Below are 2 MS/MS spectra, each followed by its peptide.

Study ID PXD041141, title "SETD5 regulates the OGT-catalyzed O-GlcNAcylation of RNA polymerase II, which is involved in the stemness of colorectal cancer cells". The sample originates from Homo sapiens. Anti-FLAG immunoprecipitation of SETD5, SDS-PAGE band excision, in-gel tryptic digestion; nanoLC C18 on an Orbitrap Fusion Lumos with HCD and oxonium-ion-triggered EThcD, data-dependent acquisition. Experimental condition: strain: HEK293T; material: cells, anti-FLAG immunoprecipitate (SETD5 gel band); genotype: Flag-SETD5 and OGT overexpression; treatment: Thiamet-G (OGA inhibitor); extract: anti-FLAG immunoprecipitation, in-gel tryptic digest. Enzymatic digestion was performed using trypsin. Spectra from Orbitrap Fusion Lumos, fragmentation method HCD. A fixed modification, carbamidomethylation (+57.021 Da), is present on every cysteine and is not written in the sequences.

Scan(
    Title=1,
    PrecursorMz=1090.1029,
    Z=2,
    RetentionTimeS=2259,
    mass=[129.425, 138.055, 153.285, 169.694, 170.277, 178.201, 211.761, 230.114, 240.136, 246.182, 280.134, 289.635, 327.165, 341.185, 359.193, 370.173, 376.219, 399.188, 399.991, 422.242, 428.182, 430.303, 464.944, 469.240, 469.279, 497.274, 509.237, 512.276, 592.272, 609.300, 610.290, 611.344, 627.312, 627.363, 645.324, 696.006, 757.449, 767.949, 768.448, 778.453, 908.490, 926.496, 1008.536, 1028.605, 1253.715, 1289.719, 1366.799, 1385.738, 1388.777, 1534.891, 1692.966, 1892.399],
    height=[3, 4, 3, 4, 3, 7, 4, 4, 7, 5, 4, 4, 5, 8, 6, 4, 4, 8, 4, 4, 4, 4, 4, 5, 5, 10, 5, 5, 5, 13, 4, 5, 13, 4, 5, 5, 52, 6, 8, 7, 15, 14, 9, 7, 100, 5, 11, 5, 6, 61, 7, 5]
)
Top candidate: GSITQGTPALPQTGIPTEALVK
Match confidence: highly likely, 90%
Next best: -
Organism: Homo sapiens
Ions assigned:
| m/z | ion |
|---|---|
| 246.182 | y2 |
| 430.303 | y4 |
| 757.449 | y7 |
| 1028.605 | y10 |
| 1253.715 | y12 |
| 627.363 | y12++ |
| 1366.799 | y13 |
| 1534.891 | y15 |
| 767.949 | y15++ |
| 1692.966 | y17 |
| 359.193 | b4 |
| 645.324 | b7 |
| 926.496 | b10 |
| 240.136 | b3-H2O |
| 341.185 | b4-H2O |
| 469.240 | b5-H2O |
| 627.312 | b7-H2O |
| 908.490 | b10-H2O |
| 230.114 | int TQ |
| 327.165 | int PQT |
| 399.188 | int PTEA |
| 497.274 | int PQTGI |
| 512.276 | int PTEAL |
| 611.344 | int PTEALV |
| 768.448 | y15++ 13C |

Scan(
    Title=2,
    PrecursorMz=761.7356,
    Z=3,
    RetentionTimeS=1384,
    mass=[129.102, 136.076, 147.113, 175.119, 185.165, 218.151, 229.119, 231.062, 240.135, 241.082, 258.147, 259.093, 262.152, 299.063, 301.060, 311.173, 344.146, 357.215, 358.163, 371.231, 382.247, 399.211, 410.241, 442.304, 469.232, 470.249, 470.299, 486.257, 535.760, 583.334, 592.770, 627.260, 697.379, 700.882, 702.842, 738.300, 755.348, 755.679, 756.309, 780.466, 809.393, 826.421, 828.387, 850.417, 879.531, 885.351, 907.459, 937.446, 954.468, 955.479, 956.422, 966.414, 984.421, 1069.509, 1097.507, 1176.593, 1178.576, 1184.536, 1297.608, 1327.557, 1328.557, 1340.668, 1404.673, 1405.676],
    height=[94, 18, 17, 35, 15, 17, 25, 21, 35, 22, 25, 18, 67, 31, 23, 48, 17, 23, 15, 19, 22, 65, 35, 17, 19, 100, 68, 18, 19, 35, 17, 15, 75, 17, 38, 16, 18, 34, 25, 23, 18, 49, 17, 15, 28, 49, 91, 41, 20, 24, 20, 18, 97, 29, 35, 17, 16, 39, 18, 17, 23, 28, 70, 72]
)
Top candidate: KEVIPVNVPEAQEEM(+15.99)KEVAK
Match confidence: almost certain, 99%
Next best: -
Organism: Homo sapiens
Ions assigned:
| m/z | ion |
|---|---|
| 147.113 | y1 |
| 218.151 | y2 |
| 1178.576 | y10 |
| 1404.673 | y12 |
| 702.842 | y12++ |
| 809.393 | y14++ |
| 907.459 | y16++ |
| 258.147 | b2 |
| 357.215 | b3 |
| 470.299 | b4 |
| 780.466 | b7 |
| 879.531 | b8 |
| 129.102 | y1-H2O |
| 1340.668 | y12-CH4SO |
| 955.479 | y17-NH3++ |
| 240.135 | b2-H2O |
| 442.304 | a4 |
| 311.173 | int PVN |
| 410.241 | int PVNV |
| 1405.676 | y12 13C |